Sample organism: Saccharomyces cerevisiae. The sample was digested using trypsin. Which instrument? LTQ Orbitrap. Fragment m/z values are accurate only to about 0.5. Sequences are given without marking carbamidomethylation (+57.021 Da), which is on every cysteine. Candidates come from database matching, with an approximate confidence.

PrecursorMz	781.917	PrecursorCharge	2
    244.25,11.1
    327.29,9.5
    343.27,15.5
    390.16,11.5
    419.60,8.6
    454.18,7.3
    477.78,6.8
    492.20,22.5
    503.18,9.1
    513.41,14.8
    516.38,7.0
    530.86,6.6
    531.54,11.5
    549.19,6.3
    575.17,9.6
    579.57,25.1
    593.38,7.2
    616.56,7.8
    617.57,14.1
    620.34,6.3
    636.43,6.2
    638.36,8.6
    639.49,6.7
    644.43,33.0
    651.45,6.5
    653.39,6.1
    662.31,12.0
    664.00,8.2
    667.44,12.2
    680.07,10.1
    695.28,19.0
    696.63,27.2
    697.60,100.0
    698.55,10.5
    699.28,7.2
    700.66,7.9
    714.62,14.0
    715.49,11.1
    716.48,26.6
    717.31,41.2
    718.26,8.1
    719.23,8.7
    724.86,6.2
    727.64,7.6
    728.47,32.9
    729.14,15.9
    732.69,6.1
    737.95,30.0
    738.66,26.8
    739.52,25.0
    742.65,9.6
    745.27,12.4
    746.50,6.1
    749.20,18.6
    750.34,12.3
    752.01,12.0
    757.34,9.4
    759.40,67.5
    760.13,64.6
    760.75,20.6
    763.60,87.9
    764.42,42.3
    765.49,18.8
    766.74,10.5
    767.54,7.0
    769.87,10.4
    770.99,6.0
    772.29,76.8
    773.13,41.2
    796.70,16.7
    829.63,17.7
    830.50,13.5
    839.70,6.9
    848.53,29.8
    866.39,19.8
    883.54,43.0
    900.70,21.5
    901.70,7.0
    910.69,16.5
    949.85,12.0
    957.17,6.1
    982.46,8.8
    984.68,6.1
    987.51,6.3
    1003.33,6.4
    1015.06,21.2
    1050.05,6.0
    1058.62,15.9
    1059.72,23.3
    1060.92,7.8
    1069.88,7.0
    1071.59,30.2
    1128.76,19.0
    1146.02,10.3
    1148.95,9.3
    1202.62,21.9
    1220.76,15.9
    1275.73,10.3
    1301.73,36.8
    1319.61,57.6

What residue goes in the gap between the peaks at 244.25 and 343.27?
They sit 99.02 apart, and that matches valine (V) (residue mass 99.07).

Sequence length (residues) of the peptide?
A total of 16 residues.

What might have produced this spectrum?
  SSIFGGMSVPSAVVPK	near certain

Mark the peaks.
{"244.25": "y2", "343.27": "y3", "513.41": "y5", "697.60": "y7", "883.54": "y9", "1071.59": "y11", "1275.73": "y13", "638.36": "y13(2+)", "738.66": "y15(2+)", "492.20": "b5", "549.19": "b6", "866.39": "b9", "1319.61": "b14", "662.31": "b7-H2O", "1202.62": "b13-H2O", "1301.73": "b14-H2O", "698.55": "y7 isotope"}

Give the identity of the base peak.
What appears at m/z 697.60 is y7, namely the last 7 residues (PSAVVPK), charge 1+.

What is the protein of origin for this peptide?
Helicase SEN1 (SEN1, Q00416), residues 1962 to 1977.

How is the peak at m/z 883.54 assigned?
m/z 883.54, ion y9, the last 9 residues (SVPSAVVPK), charge 1+.